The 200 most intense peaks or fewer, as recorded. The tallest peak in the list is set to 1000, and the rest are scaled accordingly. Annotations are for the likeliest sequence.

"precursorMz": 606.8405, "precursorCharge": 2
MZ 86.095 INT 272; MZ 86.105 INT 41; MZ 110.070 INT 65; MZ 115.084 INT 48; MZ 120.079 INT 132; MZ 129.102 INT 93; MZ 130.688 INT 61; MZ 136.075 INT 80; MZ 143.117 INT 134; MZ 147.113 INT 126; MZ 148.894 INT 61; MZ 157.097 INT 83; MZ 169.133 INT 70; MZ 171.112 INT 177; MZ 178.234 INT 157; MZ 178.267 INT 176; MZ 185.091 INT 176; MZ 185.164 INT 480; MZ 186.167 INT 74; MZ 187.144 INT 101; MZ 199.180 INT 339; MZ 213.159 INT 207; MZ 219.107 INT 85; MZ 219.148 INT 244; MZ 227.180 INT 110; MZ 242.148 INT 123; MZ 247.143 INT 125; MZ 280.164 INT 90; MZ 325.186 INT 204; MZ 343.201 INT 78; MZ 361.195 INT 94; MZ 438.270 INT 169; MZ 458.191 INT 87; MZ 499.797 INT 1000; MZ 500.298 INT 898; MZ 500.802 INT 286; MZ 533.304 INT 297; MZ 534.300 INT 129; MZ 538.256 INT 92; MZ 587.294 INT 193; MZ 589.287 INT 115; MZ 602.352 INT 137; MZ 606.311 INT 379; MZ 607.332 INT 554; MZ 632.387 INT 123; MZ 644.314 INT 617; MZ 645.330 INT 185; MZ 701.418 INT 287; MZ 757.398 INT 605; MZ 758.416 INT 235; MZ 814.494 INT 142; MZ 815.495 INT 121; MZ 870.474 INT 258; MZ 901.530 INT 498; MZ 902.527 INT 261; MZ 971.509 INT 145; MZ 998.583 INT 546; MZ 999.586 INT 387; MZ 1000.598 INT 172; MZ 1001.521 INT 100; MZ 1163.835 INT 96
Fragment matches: 361.195 [y2 +WR], 587.294 [y4 +PE], 644.314 [y5 +G], 757.398 [y6 +L], 870.474 [y7 +I], 971.509 [y8 +T], 171.112 [b2 +GL], 242.148 [b3 +A], 343.201 [b4 +T], 325.186 [b4-18], 438.270 [b5-18], 143.117 [a2], 86.095 [imm(L/I)]
Rank 1: GLATILGPEWR
Probability correct: 0.99
Other candidates: none
Modified residues: none; Chemical formula: C56H89N15O15; Precursor error: +0.2 ppm; Matched intensity: 23%; Neutral mass: 1211.666 Da

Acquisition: The sample: organism: Saccharomyces cerevisiae. Proteolytic enzyme: trypsin. Peptide fragmentation: HCD.